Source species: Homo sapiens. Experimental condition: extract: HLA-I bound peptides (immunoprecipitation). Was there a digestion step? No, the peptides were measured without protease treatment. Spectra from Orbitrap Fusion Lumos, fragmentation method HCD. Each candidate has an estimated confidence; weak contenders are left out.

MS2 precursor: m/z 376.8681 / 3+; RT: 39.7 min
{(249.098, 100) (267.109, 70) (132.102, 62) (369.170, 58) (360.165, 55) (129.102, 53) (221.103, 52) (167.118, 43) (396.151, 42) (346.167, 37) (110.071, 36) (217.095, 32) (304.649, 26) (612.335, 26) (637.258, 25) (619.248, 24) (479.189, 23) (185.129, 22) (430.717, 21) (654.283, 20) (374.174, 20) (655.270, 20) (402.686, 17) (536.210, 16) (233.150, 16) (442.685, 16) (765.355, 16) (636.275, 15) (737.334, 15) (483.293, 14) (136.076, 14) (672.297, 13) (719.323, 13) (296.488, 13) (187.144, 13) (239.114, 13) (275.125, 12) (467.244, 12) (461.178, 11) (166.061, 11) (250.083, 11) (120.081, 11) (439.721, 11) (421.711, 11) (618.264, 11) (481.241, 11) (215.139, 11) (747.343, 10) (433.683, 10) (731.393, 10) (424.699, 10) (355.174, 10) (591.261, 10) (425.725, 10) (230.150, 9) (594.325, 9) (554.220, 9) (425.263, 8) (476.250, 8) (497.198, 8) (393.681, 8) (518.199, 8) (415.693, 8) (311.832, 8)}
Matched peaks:
- y1, 132.102
- y2, 233.150
- b2, 267.109
- b3, 396.151
- b4, 497.198
- b5, 554.220
- b6, 655.270
- y2-H2O, 215.139
- b4-H2O, 479.189
- b5-H2O, 536.210
- b6-H2O, 637.258
- b7-H2O, 765.355
- b8-H2O++, 439.721
- a2, 239.114
- immonium H, 110.071
Peptide call: EHETGTKITI
Match probability: 99%
Modifications: none; Formula: C48H81N13O18; Calculated mass: 1127.5823 Da; Mass error: +0.2 ppm; Explained intensity: 28%; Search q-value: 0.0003; Protein: Insulin-like growth factor 2 mRNA-binding protein 2 (IGF2BP2, Q9Y6M1); Precursor neutral mass: 1127.582 Da; Residues the ladder does not order: E1-H2, K7-I8